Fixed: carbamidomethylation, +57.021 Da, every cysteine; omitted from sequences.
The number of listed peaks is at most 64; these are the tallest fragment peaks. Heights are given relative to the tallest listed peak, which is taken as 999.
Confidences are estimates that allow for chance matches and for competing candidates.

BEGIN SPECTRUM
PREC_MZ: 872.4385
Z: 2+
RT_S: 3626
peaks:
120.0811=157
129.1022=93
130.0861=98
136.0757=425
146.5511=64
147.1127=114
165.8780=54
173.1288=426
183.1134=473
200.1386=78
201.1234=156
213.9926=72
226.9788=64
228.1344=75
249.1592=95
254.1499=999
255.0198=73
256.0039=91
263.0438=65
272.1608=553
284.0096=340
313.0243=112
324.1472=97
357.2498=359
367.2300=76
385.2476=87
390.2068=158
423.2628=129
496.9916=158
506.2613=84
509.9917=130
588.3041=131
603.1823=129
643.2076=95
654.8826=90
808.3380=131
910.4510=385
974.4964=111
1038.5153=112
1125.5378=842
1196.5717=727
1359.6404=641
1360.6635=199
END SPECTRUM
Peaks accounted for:
m/z 129.1022: y1-H2O
m/z 130.0861: y1-NH3
m/z 136.0757: imm Y
m/z 147.1127: y1
m/z 173.1288: a2
m/z 183.1134: b2-H2O
m/z 201.1234: b2
m/z 254.1499: b3-H2O
m/z 272.1608: b3
m/z 357.2498: a4
m/z 367.2300: b4-H2O
m/z 385.2476: b4
m/z 423.2628: y3
m/z 910.4510: y7
m/z 1038.5153: y8
m/z 1125.5378: y9
m/z 1196.5717: y10
m/z 1359.6404: y11
Shortlist:
1) LSAIYASQTEQEYLK | 0.90
Modifications: none
Formula: C78H122N18O27
Calculated monoisotopic mass: 1742.8727 Da
Precursor error: -5.9 ppm
Share of listed intensity explained: 70%
Backbone bonds with an ion: 9 of 14
Taxon: Homo sapiens
Order not fixed by the main ion series: L1-S2, T9-E12, Y13-L14

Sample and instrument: organism=Homo sapiens. Fragmentation was carried out by HCD.